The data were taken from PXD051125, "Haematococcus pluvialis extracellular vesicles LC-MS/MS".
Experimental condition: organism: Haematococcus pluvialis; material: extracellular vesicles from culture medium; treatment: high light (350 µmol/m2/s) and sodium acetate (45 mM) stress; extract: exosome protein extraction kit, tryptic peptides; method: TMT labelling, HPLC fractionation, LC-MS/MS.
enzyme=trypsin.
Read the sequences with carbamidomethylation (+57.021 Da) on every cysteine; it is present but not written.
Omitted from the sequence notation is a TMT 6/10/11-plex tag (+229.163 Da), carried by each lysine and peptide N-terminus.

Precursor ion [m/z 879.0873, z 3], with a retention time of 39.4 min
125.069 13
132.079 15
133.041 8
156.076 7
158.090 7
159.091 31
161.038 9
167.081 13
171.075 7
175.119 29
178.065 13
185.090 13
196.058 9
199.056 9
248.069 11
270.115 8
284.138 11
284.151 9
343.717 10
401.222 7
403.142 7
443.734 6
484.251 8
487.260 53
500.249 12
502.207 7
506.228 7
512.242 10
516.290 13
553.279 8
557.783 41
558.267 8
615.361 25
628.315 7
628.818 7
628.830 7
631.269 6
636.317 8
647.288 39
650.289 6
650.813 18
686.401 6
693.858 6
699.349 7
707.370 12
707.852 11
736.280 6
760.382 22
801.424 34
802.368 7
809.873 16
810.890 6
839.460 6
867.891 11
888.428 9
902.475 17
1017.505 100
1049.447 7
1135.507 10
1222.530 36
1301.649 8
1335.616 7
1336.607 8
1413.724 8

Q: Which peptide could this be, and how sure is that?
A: ATNVADTDPWLSSCQLCPAGSR - confident, 99%

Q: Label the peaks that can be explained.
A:
| m/z | ion |
|---|---|
| 1017.505 | b8 |
| 487.260 | y5 |
| 647.288 | y6 |
| 1222.530 | y11 |
| 801.424 | b6 |
| 159.091 | imm W |
| 175.119 | y1 |
| 615.361 | b4 |
| 760.382 | y7 |
| 902.475 | b7 |
| 809.873 | y14^2 |
| 516.290 | b3 |
| 248.069 | internal SC |
| 284.138 | internal PW |
| 1135.507 | y10 |
| 888.428 | y8 |
| 484.251 | internal PWLS |
| 133.041 | imm C(cam) |
| 1413.724 | b11 |
| 158.090 | y1-NH3 |
| 403.142 | internal ADTD |
| 1335.616 | y12 |
| 686.401 | b5 |

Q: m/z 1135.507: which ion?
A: For m/z 1135.507, the assignment is y10: the last 10 residues (SCQLCPAGSR), charge 1+.

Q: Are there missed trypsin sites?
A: Missed sites: 0.

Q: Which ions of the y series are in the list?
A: y1, y5, y6, y7, y8, y10, y11, y12 and y14.